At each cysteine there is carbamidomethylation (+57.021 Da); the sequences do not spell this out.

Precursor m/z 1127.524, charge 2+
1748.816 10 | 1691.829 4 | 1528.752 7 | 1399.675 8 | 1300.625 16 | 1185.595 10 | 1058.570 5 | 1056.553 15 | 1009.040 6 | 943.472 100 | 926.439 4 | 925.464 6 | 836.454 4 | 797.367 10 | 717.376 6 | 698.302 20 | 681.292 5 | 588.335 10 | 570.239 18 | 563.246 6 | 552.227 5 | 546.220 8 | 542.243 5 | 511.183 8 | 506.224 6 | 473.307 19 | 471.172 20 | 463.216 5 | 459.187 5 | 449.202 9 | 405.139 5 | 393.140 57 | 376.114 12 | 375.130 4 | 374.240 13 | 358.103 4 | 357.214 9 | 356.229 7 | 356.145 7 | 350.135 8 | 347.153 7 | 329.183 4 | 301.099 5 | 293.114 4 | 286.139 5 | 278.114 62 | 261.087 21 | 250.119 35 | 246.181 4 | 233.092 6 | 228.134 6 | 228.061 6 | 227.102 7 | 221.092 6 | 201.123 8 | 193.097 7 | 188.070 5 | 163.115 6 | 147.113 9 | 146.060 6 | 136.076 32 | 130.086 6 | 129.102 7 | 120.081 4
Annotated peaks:
y1 +K	147.113
y2 +V	246.181
y3 +Q	374.240
y4 +V	473.307
y5 +D	588.335
y6 +E	717.376
y8 +PE	943.472
y9 +I	1056.553
y10 +E	1185.595
y11 +D	1300.625
y15	1748.816
b2 +NY	278.114
b3 +D	393.140
b4 +I	506.224
b5 +G	563.246
y1-H2O	129.102
y1-NH3	130.086
y3-H2O	356.229
y3-NH3	357.214
y8-H2O	925.464
y8-NH3	926.439
b2-NH3	261.087
b3-H2O	375.130
b3-NH3	376.114
b5-NH3	546.220
a2	250.119
GY-CO internal	193.097
GY internal	221.092
PE internal	227.102
VQ internal	228.134
DIG internal	286.139
YE internal	293.114
GYE internal	350.135
PEE internal	356.145
YDIG internal	449.202
IGYE internal	463.216
PEED internal	471.172
PEEDV internal	570.239
PEEDVQ internal	698.302
imm(Y)	136.076
Call: NYDIGYEVDEIPEEDVQVK (very strong)
PTMs: none
Elemental formula: C99H148N22O38
Monoisotopic mass: 2253.0325 Da
Neutral mass: 2253.033 Da
Residues whose order the peaks leave open: N1-Y2, Y6-V8, P12-E13

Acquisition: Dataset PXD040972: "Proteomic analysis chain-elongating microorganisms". The proteins had been digested by trypsin. The peptide ions were fragmented by HCD; the mass spectrometer was Q Exactive.